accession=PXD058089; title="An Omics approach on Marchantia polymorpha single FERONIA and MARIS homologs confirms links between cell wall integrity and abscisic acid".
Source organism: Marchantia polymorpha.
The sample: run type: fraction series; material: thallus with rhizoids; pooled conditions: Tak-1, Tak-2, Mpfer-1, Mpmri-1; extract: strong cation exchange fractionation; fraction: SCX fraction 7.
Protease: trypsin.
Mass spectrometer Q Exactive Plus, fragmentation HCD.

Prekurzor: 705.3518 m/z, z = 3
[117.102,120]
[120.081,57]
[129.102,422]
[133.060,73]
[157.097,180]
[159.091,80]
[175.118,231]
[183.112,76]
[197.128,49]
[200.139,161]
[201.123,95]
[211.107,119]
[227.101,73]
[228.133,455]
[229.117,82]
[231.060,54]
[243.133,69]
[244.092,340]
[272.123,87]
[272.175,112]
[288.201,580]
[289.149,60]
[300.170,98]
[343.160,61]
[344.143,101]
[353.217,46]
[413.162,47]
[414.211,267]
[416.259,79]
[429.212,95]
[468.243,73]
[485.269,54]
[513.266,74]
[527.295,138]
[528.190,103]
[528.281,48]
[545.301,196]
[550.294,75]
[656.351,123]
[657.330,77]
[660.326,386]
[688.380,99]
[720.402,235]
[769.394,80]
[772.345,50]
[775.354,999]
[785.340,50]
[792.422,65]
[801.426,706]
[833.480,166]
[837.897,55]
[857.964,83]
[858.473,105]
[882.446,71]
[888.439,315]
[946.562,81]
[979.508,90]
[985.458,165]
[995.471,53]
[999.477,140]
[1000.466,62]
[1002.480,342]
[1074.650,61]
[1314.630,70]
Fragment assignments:
159.091,imm. W
175.118,y1
200.139,a2
201.123,internal LD-CO
211.107,b2-NH3
228.133,b2
229.117,internal LD
231.060,internal DD
243.133,internal LE
272.175,internal WL-CO
288.201,y2
300.170,internal WL
343.160,internal DLN
344.143,internal LDD
414.211,b3
416.259,y3
429.212,internal WLE
527.295,b4
545.301,y4
660.326,y5
775.354,y6
888.439,y7
985.458,y8-NH3
999.477,b8
1002.480,y8
Proposed peptide: VQWLELDDLNIDDEQLR (0.99)
Mods: none; Elemental formula: C92H144N24O33; Mass error: +0.4 ppm; Bond coverage: 12 of 16; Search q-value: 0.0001
Looks chimeric with: GVDQLPEGEDKLLGIFDLR/3 at m/z 705.38, with b2 157.097, b3 272.123, b5 513.266, y4 550.294, y6 720.402, y7 833.480, y8 946.562